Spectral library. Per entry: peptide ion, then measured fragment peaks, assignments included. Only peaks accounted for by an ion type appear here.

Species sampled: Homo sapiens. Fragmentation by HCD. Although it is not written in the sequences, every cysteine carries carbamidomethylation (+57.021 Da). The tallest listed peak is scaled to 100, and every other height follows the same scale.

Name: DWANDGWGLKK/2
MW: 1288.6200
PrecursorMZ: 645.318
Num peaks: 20
129.102 32 y1-H2O
130.087 5 y1-NH3
147.112 9 y1
158.092 9 internal-AN-CO
159.092 37 immonium W
186.087 6 internal-AN
242.187 5 internal-LK
274.118 90 a2
275.207 12 y2
284.102 31 b2-H2O
302.113 78 b2
445.313 12 y4
494.767 7 y9^2+
579.290 9 y10-NH3^2+
587.803 16 y10^2+
636.809 9 parent-NH3^2+
688.414 35 y6
803.442 25 y7
917.492 49 y8
988.525 100 y9
Estimated confidence: very high

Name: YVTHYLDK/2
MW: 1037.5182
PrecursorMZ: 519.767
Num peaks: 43
110.072 5 immonium H
129.102 10 y1-H2O
130.087 11 y1-NH3
136.076 75 immonium Y
147.113 15 y1
173.128 1 internal-VT-CO
201.124 2 internal-VT
211.119 2 internal-TH-CO
235.144 100 a2
239.114 17 internal-TH
244.130 3 y2-H2O
262.140 15 y2
263.139 24 b2
273.135 2 internal-HY-CO
301.130 6 internal-HY
338.179 8 y5^2+
364.187 3 b3
375.225 8 y3
379.696 3 y6-H2O^2+
384.166 2 internal-THY-H2O
388.701 21 y6^2+
392.182 2 internal-YLD
402.178 22 internal-THY
414.214 2 internal-HYL
429.230 2 y7-H2O^2+
438.235 9 y7^2+
473.251 4 a4
483.235 2 b4-H2O
501.247 6 b4
510.762 9 parent-H2O^2+
515.262 9 internal-THYL
529.242 6 internal-HYLD
538.288 30 y4
636.315 3 a5
657.336 2 y5-H2O
664.310 6 b5
675.347 17 y5
758.383 6 y6-H2O
776.394 82 y6
857.449 1 y7-H2O
874.411 2 b7-H2O
875.464 13 y7
892.422 7 b7
Estimated confidence: very high

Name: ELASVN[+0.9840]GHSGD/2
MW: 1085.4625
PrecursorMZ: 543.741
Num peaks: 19
215.140 76 a2
225.124 14 b2-H2O
243.135 45 b2
278.098 5 y3
296.164 20 b3-H2O
302.135 5 internal-SVN[+0.9840]
314.172 12 b3
383.195 30 b4-H2O
387.159 7 y8^2+
415.162 5 y4
422.677 21 y9^2+
472.183 40 y5
482.261 5 b5-H2O
569.199 11 y6-H2O
587.209 100 y6
686.279 53 y7
755.299 6 y8-H2O
773.308 74 y8
844.348 80 y9
Estimated confidence: very high